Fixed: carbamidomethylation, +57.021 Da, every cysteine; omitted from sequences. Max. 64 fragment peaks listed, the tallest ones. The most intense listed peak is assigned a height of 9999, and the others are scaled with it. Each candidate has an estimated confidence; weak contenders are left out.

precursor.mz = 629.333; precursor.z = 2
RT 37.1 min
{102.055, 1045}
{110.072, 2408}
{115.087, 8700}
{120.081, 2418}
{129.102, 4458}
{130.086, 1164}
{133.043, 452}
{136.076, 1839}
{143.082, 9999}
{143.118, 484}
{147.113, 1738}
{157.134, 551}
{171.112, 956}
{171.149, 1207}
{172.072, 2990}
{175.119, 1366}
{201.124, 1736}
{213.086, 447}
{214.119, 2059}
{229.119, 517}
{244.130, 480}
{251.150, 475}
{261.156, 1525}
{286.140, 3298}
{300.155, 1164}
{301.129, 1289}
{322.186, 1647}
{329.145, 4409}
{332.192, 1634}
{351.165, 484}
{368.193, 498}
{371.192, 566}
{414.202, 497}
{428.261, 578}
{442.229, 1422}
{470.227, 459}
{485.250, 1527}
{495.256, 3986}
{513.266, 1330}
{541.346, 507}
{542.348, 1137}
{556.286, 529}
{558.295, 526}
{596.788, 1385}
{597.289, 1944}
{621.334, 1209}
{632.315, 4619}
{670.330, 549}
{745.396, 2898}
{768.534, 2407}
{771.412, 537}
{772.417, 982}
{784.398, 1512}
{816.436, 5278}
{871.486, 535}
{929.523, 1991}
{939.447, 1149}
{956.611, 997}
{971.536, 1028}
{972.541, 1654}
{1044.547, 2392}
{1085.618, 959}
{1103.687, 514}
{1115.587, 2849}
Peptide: [Carbamyl]-VADIALHYANK
Conf.: fairly confident, 90%
Mods: carbamylation on the N-terminus
Formula: C56H88N16O17
Intensity explained: 67%
Cleavages seen: 10 of 10
Residues the ladder does not order: none
Peak assignments: [(147.113, "y1"), (261.156, "y2"), (332.192, "y3"), (495.256, "y4"), (632.315, "y5"), (745.396, "y6"), (816.436, "y7"), (929.523, "y8"), (1044.547, "y9"), (1115.587, "y10"), (558.295, "y10 2+"), (143.082, "b1"), (214.119, "b2"), (329.145, "b3"), (442.229, "b4"), (513.266, "b5"), (129.102, "y1-H2O"), (130.086, "y1-NH3"), (244.130, "y2-NH3"), (115.087, "a1"), (201.124, "int. DI-CO"), (229.119, "int. DI"), (251.150, "int. LH"), (300.155, "int. ADI"), (301.129, "int. HY"), (322.186, "int. ALH"), (371.192, "int. ADIA"), (485.250, "int. ALHY"), (110.072, "imm. H"), (136.076, "imm. Y")]

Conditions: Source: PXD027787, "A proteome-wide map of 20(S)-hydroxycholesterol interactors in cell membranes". Sample origin: Mus musculus. A biotinylated, photoreactive chemoproteomics probe mimicking the osteogenic oxysterol 20(S)-hydroxycholesterol was used to map its protein interactors in membranes of living mouse fibroblasts. Probe pulldowns with competition by 20(S)-hydroxycholesterol and related sterols were quantified by TMT multiplexing or label-free analysis. Experimental condition: strain: NIH3T3; material: cell lysate; extract: biotinylated 20(S)-hydroxycholesterol probe pulldown. Digest: trypsin. Fragmentation | HCD.